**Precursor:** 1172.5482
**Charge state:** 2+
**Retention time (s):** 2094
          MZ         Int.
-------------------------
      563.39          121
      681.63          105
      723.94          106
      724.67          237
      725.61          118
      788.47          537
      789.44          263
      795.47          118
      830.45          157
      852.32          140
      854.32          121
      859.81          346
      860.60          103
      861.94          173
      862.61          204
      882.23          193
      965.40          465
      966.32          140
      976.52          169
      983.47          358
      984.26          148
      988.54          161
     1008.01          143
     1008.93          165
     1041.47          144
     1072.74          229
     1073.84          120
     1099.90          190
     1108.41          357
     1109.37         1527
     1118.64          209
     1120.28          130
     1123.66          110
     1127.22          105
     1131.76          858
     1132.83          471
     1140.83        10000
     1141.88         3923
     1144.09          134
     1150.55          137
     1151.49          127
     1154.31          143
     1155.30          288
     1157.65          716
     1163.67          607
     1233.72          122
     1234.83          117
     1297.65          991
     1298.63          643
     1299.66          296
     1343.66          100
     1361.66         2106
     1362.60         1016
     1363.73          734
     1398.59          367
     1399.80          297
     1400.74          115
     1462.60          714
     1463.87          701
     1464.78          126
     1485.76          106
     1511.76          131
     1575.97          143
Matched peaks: y7 = 788.47; y12 = 1361.66; y13 = 1462.60; y18²⁺ = 1072.74; b8 = 983.47; b8-H2O = 965.40; precursor-H2O²⁺ = 1163.67; y7 iso1 = 789.44; b8-H2O iso1 = 966.32; y12 iso1 = 1362.60
Sequences that fit: {"AEEYEFLTPM[Oxidation]EEAPKGM[Oxidation]LAR": 0.99}
Modifications: oxidation on M10 and oxidation on M17
Theoretical neutral mass: 2343.0763 Da
Matched intensity: 19%
Bonds covered: 4 of 19
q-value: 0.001
Protein: Rho GDP-dissociation inhibitor 1 (Arhgdia, Q99PT1)
Taxon: Mus musculus
Measured neutral mass: 2343.082 Da

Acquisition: The sample derives from Mus musculus. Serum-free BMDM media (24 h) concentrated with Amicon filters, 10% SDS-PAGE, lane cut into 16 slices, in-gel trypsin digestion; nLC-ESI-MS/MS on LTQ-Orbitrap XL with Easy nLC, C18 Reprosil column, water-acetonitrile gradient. Sample conditions: run type: fraction series; material: bone marrow-derived macrophage conditioned medium; medium: serum-free medium; time: 24 hours culture; extract: SDS-PAGE gel slices, in-gel trypsin digest. The protein sample was treated with trypsin for digestion. Expect fragment mass errors of up to 0.5 m/z.